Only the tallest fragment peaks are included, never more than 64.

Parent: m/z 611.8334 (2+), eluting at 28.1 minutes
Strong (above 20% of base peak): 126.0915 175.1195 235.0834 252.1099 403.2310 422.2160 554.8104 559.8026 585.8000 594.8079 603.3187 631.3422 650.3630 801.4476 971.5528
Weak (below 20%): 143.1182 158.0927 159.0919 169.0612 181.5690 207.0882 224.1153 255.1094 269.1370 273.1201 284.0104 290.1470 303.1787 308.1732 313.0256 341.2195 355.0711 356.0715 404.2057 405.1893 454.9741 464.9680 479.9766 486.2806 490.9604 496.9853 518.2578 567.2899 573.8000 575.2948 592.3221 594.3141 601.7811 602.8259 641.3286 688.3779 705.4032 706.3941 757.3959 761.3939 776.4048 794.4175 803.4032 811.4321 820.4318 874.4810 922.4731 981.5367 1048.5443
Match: NHK[+42.0106]K[+42.0106]LDLDR
Confidence: highly likely, 90%
Mods: acetylation on K3 and acetylation on K4
Precursor error: +4.6 ppm
Cleavages seen: 8 of 8
From protein: Reduced viability upon starvation protein 167 (RVS167, P39743)
Protein positions: 150-158
Taxon: Saccharomyces cerevisiae
Residues whose order the peaks leave open: none
Identified fragments: y1 = 175.1195 | y2 = 290.1470 | y3 = 403.2310 | y4 = 518.2578 | y5 = 631.3422 | y6 = 801.4476 | y7 = 971.5528 | y7(2+) = 486.2806 | y8(2+) = 554.8104 | b2 = 252.1099 | b3 = 422.2160 | b4 = 592.3221 | b5 = 705.4032 | b6 = 820.4318 | b8 = 1048.5443 | y1-NH3 = 158.0927 | y2-NH3 = 273.1201 | b2-NH3 = 235.0834 | b3-H2O = 404.2057 | b3-NH3 = 405.1893 | b4-NH3 = 575.2948 | b5-NH3 = 688.3779 | b6-NH3 = 803.4032 | a2 = 224.1153 | p-H2O(2+) = 602.8259 | p-NH3(2+) = 603.3187 | int(HK[+42.0106]) = 308.1732 | int(K[+42.0106]K[+42.0106]) = 341.2195 | imm(K(ac)-NH3) = 126.0915 | imm(K(ac)) = 143.1182

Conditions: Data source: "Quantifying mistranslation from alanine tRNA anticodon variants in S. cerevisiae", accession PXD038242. The sample comes from Saccharomyces cerevisiae. Protein digestion was performed with trypsin. Fragmentation: HCD; instrument: Orbitrap Eclipse.